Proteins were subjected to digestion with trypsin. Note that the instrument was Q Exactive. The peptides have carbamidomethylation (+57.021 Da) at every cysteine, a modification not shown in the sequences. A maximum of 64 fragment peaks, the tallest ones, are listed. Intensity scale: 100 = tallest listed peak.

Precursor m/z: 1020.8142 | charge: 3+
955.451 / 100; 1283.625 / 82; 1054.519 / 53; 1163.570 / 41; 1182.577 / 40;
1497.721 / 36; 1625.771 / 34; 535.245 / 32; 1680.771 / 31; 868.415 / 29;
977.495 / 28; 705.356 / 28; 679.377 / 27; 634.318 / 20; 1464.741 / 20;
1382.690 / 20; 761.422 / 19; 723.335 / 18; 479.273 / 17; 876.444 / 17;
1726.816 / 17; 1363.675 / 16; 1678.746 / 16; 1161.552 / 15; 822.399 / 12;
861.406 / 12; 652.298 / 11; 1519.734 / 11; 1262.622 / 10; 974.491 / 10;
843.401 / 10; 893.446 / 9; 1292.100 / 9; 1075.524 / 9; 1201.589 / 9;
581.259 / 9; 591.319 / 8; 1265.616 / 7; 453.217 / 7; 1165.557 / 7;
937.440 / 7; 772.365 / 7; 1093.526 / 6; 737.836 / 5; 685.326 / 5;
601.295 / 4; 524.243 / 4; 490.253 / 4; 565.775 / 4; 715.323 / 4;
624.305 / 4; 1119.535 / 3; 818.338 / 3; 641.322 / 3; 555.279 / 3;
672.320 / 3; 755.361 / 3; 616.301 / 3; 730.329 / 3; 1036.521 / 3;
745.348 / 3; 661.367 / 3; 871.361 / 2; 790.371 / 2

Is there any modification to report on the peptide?
No reportable modification.

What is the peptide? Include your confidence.
ISSVNAMSALCEATGADVTQVSYAVGTDSR
Certainty: 0.99
Not ruled out: none in contention

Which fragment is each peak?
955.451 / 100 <y9>; 1283.625 / 82 <y12>; 1054.519 / 53 <y10>; 1163.570 / 41 <none>; 1182.577 / 40 <y11>;
1497.721 / 36 <y14>; 1625.771 / 34 <y16>; 535.245 / 32 <y5>; 1680.771 / 31 <none>; 868.415 / 29 <y8>;
977.495 / 28 <none>; 705.356 / 28 <y7>; 679.377 / 27 <none>; 634.318 / 20 <y6>; 1464.741 / 20 <none>;
1382.690 / 20 <y13>; 761.422 / 19 <none>; 723.335 / 18 <none>; 479.273 / 17 <none>; 876.444 / 17 <none>;
1726.816 / 17 <y17>; 1363.675 / 16 <none>; 1678.746 / 16 <b17>; 1161.552 / 15 <none>; 822.399 / 12 <none>;
861.406 / 12 <b9>; 652.298 / 11 <none>; 1519.734 / 11 <none>; 1262.622 / 10 <none>; 974.491 / 10 <b10>;
843.401 / 10 <b9-H2O>; 893.446 / 9 <none>; 1292.100 / 9 <none>; 1075.524 / 9 <none>; 1201.589 / 9 <none>;
581.259 / 9 <none>; 591.319 / 8 <none>; 1265.616 / 7 <y12-H2O>; 453.217 / 7 <none>; 1165.557 / 7 <y11-NH3>;
937.440 / 7 <y9-H2O>; 772.365 / 7 <b8-H2O>; 1093.526 / 6 <none>; 737.836 / 5 <none>; 685.326 / 5 <b7-H2O>;
601.295 / 4 <none>; 524.243 / 4 <none>; 490.253 / 4 <none>; 565.775 / 4 <none>; 715.323 / 4 <none>;
624.305 / 4 <none>; 1119.535 / 3 <none>; 818.338 / 3 <none>; 641.322 / 3 <none>; 555.279 / 3 <b6-NH3>;
672.320 / 3 <none>; 755.361 / 3 <none>; 616.301 / 3 <y6-H2O>; 730.329 / 3 <none>; 1036.521 / 3 <y10-H2O>;
745.348 / 3 <none>; 661.367 / 3 <none>; 871.361 / 2 <none>; 790.371 / 2 <b8>

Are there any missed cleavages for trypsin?
No.

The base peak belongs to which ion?
The signal at m/z 955.451 corresponds to y9, namely the last 9 residues (SYAVGTDSR), charge 1+.